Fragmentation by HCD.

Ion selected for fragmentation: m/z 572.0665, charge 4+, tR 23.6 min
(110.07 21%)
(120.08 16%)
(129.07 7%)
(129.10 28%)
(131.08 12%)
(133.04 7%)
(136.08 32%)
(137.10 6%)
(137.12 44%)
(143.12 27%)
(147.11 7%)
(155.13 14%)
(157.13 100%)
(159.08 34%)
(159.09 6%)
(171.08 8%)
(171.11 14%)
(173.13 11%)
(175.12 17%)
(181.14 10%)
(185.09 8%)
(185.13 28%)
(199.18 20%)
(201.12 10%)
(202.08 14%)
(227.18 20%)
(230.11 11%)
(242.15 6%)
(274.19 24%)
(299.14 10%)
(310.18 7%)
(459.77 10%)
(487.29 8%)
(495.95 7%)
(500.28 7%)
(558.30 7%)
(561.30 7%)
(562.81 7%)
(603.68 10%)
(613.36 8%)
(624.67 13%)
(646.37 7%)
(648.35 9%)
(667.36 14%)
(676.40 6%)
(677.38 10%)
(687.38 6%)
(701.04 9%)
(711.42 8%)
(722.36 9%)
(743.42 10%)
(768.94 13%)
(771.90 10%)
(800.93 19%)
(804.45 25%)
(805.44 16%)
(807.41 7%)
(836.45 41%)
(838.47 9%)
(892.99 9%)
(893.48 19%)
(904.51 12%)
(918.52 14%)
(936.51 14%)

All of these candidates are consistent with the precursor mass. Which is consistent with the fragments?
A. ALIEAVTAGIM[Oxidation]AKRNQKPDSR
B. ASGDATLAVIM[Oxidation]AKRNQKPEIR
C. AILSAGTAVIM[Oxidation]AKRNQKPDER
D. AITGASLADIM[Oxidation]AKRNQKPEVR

D, sequence AITGASLADIM[Oxidation]AKRNQKPEVR. b and y ions that find a matching peak: 3 for A, 2 for B, 5 for C and 16 for D.

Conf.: 0.99
Peak annotations:
| m/z | ion |
|---|---|
| 157.13 | a2 |
| 836.45 | y14++ |
| 185.13 | b2 |
| 804.45 | y14-CH4SO++ |
| 274.19 | y2 |
| 800.93 | y13++ |
| 893.48 | b17++ |
| 175.12 | y1 |
| 936.51 | y16++ |
| 667.36 | y18+++ |
| 768.94 | y13-CH4SO++ |
| 624.67 | y16+++ |
| 904.51 | y16-CH4SO++ |
| 230.11 | internal TGA |
| 743.42 | y12++ |
| 648.35 | y17+++ |
| 892.99 | y15++ |
| 701.04 | y19+++ |
| 613.36 | y10++ |
| 711.42 | y12-CH4SO++ |
| 495.95 | y12+++ |
| 500.28 | y4 |